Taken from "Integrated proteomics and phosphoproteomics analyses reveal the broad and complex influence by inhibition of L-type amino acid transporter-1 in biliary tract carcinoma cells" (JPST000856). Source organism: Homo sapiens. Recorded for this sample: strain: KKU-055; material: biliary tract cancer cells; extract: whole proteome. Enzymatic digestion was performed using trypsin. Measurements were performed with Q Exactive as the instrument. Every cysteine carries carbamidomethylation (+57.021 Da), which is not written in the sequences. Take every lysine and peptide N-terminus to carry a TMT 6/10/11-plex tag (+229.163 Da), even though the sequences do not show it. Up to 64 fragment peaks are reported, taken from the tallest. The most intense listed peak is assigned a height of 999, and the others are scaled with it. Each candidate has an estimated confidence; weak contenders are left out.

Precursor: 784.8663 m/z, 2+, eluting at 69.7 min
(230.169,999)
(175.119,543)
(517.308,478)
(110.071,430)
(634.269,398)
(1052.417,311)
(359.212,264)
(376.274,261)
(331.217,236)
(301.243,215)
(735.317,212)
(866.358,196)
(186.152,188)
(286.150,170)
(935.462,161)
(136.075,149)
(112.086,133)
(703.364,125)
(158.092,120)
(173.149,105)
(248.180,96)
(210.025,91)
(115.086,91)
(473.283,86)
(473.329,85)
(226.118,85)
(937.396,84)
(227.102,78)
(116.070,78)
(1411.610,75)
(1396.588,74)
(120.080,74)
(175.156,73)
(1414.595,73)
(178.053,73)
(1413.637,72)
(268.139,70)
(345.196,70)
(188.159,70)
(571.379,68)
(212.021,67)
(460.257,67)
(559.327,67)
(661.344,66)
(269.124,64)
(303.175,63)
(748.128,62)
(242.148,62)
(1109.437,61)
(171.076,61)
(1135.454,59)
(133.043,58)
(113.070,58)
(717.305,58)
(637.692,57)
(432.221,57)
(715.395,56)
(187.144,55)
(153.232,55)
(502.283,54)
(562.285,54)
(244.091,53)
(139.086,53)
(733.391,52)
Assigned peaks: 175.12 = y1+ +R; 303.18 = y2+ +Q; 517.31 = y4+ +TL; 935.46 = y8+; 359.21 = b1+ +E; 634.27 = b3+ +CD; 735.32 = b4+ +T; 866.36 = b5+ +M; 937.40 = b6+ +A; 1052.42 = b7+ +D; 158.09 = y1-NH3+; 286.15 = y2-NH3+; 717.31 = b4-H2O+; 1135.45 = b8-H2O+; 331.22 = a1+; 242.15 = int(LQ); 112.09 = imm. R-NH3; 133.04 = imm. C(cam); 230.17 = intact tag
ID: ECDTMADTLQR
Conf.: high, 99%
Modifications: only the fixed ones; Chemical formula: C59[13C]4H106N17[15N]O24S2; Calculated monoisotopic mass: 1567.7173 Da; Mass error: +0.5 ppm; Matched intensity: 53%; Backbone bonds with an ion: 8 of 10; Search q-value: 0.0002